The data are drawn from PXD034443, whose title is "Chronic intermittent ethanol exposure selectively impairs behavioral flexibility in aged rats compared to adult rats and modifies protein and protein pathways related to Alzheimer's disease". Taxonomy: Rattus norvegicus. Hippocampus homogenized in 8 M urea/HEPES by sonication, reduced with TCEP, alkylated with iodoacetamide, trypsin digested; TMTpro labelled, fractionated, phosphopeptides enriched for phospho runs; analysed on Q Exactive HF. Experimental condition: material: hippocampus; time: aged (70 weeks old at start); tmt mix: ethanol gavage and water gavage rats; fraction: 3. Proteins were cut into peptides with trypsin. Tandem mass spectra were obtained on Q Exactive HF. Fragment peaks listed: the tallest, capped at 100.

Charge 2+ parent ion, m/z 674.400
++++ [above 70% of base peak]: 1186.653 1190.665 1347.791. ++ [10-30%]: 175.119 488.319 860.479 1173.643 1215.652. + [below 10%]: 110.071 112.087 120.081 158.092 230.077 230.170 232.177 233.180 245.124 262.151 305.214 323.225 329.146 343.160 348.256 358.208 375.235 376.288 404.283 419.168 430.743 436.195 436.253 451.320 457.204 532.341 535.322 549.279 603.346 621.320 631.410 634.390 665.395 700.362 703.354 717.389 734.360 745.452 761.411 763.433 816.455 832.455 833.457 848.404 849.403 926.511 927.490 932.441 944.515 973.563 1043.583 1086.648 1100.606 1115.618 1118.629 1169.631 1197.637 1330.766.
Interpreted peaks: {"y1 +R": 175.119, "y2 +S": 262.151, "y3 +I": 375.235, "y4 +I": 488.319, "y5 +D": 603.346, "y6 +N": 717.389, "y7 +V": 816.455, "y8 +Q": 944.515, "b1 +[TMTpro]-V": 404.283, "b2 +Q": 532.341, "b3 +V": 631.410, "b4 +N": 745.452, "b5 +D": 860.479, "b6 +I": 973.563, "b7 +I": 1086.648, "y1-NH3": 158.092, "y2-NH3": 245.124, "y3-NH3": 358.208, "y6-NH3": 700.362, "y8-H2O": 926.511, "y8-NH3": 927.490, "a1": 376.288, "parent-H2O^2": 665.395, "parent": 1347.791, "internal VND": 329.146, "internal NDI": 343.160, "internal QVND": 457.204, "immonium R-NH3": 112.087, "intact tag": 305.214}
First choice: [TMTpro]-VQVNDIISR (99%)
PTMs: a TMTpro tag on the N-terminus; Elemental formula: C52[13C]7H103N15[15N]2O18; Explained intensity: 42%; Bond coverage: 8 of 8; Protein: Family with sequence similarity 171, member B (Fam171b, D3ZTG3); Organism: Rattus norvegicus; Order not shown by the fragments: none